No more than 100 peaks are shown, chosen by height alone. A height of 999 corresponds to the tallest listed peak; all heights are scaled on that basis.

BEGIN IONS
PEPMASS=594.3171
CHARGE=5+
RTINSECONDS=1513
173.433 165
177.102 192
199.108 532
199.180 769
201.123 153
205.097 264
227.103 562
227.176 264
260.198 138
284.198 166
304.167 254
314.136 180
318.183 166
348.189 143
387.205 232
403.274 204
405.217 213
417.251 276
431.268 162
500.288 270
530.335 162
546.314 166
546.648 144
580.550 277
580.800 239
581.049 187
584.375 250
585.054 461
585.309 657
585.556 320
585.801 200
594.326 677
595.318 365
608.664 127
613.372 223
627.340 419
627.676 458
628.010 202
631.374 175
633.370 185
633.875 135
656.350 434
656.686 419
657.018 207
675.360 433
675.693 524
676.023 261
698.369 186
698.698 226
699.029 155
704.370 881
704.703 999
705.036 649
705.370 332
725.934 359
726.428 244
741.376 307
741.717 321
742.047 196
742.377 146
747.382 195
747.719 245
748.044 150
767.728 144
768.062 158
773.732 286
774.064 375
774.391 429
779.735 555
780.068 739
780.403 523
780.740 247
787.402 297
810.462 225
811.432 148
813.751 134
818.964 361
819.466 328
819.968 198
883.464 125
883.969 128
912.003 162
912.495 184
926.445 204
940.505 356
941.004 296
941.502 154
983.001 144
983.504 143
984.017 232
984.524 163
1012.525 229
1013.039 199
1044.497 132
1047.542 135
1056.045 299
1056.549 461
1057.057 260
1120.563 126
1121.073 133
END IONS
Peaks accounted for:
260.198 y2
584.375 y5
810.462 y7
633.370 y11^2+
725.934 y13^2+
818.964 y15^2+
546.314 y15^3+
912.003 y17^2+
940.505 y18^2+
627.340 y18^3+
984.017 y19^2+
656.350 y19^3+
1012.525 y20^2+
675.360 y20^3+
1056.045 y21^2+
704.370 y21^3+
1120.563 y22^2+
747.382 y22^3+
779.735 y23^3+
227.176 b2
284.198 b3
431.268 b4
530.335 b5
631.374 b6
1047.542 y21-NH3^2+
613.372 b6-H2O
199.180 a2
403.274 a4
177.102 internal GF-CO
199.108 internal TP
201.123 internal VT
205.097 internal GF
227.103 internal PE
304.167 internal GFV
314.136 internal PES
318.183 internal IGF
348.189 internal FVT
405.217 internal GFVT
417.251 internal IGFV
546.648 y15^3+ 13C
627.676 y18^3+ 13C
628.010 y18^3+ 13C2
633.875 y11^2+ 13C
656.686 y19^3+ 13C
657.018 y19^3+ 13C2
675.693 y20^3+ 13C
676.023 y20^3+ 13C2
704.703 y21^3+ 13C
705.036 y21^3+ 13C2
705.370 y21^3+ 13C3
747.719 y22^3+ 13C
780.068 y23^3+ 13C
780.403 y23^3+ 13C2
780.740 y23^3+ 13C3
819.466 y15^2+ 13C
819.968 y15^2+ 13C2
941.004 y18^2+ 13C
941.502 y18^2+ 13C2
984.524 y19^2+ 13C
1056.549 y21^2+ 13C
1057.057 y21^2+ 13C2
1121.073 y22^2+ 13C
Top hit: IIGFVTPESGSGGEGEGKGNRKPEPLNIK
Est. probability: 99%
Modified residues: none | Error: +1.0 ppm | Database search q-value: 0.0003 | Source protein: YARHG domain-containing protein (HMPREF0397_1238, D5RDF3) | Location: 77-105 | Protein's organism: Fusobacterium nucleatum | Precursor neutral mass: 2966.549 Da

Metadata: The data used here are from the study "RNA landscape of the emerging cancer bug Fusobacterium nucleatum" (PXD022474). Taxonomy: Fusobacterium nucleatum subsp. nucleatum ATCC 23726. Conditions of this sample: strain: ATCC 23726. The digest was prepared with trypsin. The fragmentation method was HCD, and the measurements were made on Orbitrap Fusion.